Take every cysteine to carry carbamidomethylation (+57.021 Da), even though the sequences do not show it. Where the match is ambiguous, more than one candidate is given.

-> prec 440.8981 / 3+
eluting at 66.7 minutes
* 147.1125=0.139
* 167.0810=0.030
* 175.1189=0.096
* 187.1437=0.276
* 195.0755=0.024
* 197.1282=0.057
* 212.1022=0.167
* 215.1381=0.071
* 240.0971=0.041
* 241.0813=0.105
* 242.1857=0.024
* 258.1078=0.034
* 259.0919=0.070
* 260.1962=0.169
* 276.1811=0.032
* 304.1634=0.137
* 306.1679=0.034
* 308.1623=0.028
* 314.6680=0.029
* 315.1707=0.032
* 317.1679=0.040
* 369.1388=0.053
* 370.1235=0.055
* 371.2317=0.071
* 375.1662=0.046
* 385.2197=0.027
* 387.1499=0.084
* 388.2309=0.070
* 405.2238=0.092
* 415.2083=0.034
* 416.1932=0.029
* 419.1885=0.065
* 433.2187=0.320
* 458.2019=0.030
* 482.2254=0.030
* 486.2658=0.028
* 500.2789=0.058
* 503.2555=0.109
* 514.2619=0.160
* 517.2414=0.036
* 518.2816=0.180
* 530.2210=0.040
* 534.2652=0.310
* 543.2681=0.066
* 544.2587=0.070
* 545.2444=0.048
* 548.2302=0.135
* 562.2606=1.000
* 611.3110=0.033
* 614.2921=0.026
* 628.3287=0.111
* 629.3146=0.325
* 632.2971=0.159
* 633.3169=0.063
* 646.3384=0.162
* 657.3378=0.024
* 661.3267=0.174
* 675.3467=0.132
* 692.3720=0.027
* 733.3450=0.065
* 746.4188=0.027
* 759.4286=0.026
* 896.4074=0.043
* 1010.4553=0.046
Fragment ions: 147.1125 y1 +K, 260.1962 y2 +I, 518.2816 y4 +EE, 646.3384 y5 +Q, 759.4286 y6 +I, 433.2187 b3 +RFE, 562.2606 b4 +E, 675.3467 b5 +I, 242.1857 y2-H2O, 371.2317 y3-H2O, 628.3287 y5-H2O, 629.3146 y5-NH3, 314.6680 y5-H2O(2+), 415.2083 b3-H2O, 416.1932 b3-NH3, 657.3378 b5-H2O, 276.1811 a2, 405.2238 a3, 534.2652 a4, 240.0971 QE-H2O internal, 241.0813 EE-H2O internal, 258.1078 QE internal, 259.0919 EE internal, 369.1388 QEE-H2O internal, 387.1499 QEE internal
Top candidate: RFEEIQEEIK
Reliability: near certain
Mods: none
Formula: C58H93N15O20
Theoretical neutral mass: 1319.6721 Da
Precursor mass error: +0.3 ppm
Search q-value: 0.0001
Protein: Chaperone protein DnaK (dnaK, Q6MNF8)
Organism: Bdellovibrio bacteriovorus
Measured neutral mass: 1319.672 Da
Order taken from the database: R1-E3

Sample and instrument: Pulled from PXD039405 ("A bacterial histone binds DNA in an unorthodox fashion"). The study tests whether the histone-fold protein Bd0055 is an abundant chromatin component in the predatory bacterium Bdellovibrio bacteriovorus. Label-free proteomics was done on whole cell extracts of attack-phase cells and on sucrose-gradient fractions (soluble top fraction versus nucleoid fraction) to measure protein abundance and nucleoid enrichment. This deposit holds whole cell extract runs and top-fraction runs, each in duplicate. Conditions of this sample: organism: Bdellovibrio bacteriovorus; material: cells; extract: whole cell extract; method: Q Exactive, HCD, 120 min gradient. enzyme=trypsin. For these spectra the fragmentation method was HCD.